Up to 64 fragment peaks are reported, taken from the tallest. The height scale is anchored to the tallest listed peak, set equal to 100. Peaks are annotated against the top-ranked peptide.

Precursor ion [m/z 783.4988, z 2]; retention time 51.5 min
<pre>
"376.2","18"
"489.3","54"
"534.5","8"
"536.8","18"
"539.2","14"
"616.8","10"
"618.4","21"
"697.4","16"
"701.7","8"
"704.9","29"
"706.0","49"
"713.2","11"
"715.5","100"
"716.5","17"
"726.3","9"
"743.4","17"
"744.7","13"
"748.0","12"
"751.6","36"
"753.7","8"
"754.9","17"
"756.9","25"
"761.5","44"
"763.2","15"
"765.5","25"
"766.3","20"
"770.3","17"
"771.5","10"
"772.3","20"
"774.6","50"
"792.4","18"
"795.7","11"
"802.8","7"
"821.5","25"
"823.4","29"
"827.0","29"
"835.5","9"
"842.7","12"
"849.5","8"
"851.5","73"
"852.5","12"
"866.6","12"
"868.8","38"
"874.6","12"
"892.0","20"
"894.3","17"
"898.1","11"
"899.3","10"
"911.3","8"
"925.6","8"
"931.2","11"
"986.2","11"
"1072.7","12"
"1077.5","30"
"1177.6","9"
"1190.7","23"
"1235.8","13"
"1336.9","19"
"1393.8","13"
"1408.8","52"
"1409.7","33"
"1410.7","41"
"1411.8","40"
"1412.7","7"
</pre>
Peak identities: y1+ +K[TMT6plex] (376.2) | y2+ +I (489.3) | y3+ +E (618.4) | y4+ +P (715.5) | y5+ +K[TMT6plex] (1072.7) | y5++ (536.8) | y6+ +Y (1235.8) | b3+ +[TMT6plex]-TYK[TMT6plex] (851.5) | b5+ +PE (1077.5) | b6+ +I (1190.7) | y4-H2O+ (697.4) | prec-H2O++ (774.6) | y4+ M+1 (716.5) | b3+ M+1 (852.5)
Likeliest peptide: [TMT6plex]-TYK[TMT6plex]PEIK[TMT6plex], very strong
Mods: a TMT 6/10/11-plex tag on the N-terminus, a TMT 6/10/11-plex tag on K3 and a TMT 6/10/11-plex tag on K7; Elemental formula: C65[13C]12H127N12[15N]3O18; Calculated mass: 1564.9797 Da; Backbone bonds with an ion: 6 of 6; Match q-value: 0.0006; Organism: Homo sapiens; Precursor neutral mass: 1564.983 Da; Order not fixed by the main ion series: none

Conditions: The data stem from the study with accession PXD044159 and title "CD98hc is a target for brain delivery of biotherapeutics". The material is from Homo sapiens. Digest: trypsin. Instrument: Orbitrap Fusion; fragmentation: CID. MS2 resolution: low (0.5 m/z tolerance).